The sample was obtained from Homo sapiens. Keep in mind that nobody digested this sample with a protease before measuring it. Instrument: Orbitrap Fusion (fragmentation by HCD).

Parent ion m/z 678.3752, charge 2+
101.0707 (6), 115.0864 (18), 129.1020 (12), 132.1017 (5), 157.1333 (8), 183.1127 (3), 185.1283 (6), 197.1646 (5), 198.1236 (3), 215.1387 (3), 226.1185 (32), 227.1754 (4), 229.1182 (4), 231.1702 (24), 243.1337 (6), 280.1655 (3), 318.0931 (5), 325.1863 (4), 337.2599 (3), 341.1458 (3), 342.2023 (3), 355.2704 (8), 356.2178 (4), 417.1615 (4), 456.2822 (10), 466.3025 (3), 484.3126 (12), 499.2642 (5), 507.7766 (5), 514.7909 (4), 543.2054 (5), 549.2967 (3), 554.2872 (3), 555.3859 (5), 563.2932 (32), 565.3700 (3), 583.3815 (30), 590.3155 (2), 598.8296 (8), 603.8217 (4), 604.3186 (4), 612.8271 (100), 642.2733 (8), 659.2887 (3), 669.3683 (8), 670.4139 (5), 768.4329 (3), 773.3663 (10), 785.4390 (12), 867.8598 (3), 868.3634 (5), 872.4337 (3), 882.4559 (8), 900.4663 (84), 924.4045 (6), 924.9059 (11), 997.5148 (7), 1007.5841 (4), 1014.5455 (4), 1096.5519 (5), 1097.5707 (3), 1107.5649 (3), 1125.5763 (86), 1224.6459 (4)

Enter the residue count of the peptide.
It has 12 residues.

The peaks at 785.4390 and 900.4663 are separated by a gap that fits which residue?
Subtraction gives 115.0273, which matches the residue mass of aspartate (D) (115.0269).

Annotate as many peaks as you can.
imm. Q	101.0707
y1	132.1017
int PQ-CO	198.1236
int LE-CO	215.1387
int PQ	226.1185
int LL	227.1754
int EV	229.1182
y2	231.1702
int LE	243.1337
int SDD	318.0931
int PQV	325.1863
b3-H2O	337.2599
int DPQ	341.1458
y3-NH3	342.2023
b3	355.2704
int LLE	356.2178
int VSDD	417.1615
y4	456.2822
b4-H2O	466.3025
b4	484.3126
b9^2	499.2642
y5-NH3	554.2872
a5	555.3859
b10^2	563.2932
b5-H2O	565.3700
b5	583.3815
b11-H2O^2	603.8217
b11-NH3^2	604.3186
b11^2	612.8271
p-H2O^2	669.3683
b6	670.4139
y7	773.3663
b7	785.4390
y8	872.4337
b8-H2O	882.4559
b8	900.4663
b9	997.5148
y10-H2O	1096.5519
b10-H2O	1107.5649
b10	1125.5763
b11	1224.6459

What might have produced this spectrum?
{"KLLEVSDDPQVL": "confident, 99%"}

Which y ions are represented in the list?
y1, y2, y4, y7 and y8.

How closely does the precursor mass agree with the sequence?
A theoretical m/z of 678.3745 puts the error at +1.1 ppm.

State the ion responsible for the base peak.
That's b11^2 at m/z 612.8271, in other words the first 11 residues (KLLEVSDDPQV), charge 2+.

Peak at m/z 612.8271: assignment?
At m/z 612.8271: b11^2, corresponding to the first 11 residues (KLLEVSDDPQV), charge 2+.